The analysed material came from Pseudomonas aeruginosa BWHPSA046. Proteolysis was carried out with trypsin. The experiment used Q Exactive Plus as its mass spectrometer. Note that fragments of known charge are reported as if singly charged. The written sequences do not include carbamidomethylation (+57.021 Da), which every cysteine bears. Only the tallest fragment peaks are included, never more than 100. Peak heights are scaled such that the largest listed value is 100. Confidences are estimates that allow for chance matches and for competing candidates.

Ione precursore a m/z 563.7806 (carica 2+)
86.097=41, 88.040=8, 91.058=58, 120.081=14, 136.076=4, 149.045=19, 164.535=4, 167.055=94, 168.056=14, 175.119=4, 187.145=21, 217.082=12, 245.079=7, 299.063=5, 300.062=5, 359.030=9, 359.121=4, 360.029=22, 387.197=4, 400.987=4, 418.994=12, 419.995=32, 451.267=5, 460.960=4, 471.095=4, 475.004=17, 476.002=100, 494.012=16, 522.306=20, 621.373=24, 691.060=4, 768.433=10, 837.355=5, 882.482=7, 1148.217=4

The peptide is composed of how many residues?
9 residues in total.

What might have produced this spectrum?
DENFVAYLR, secure

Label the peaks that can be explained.
y1 (175.119), y3 (451.267), y4 (522.306), y5 (621.373), y6 (768.433), y7 (882.482), b2 (245.079), b3 (359.121), a1 (88.040), a2 (217.082), immonium L/I (86.097), immonium F (120.081), immonium Y (136.076)

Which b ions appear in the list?
b2 and b3.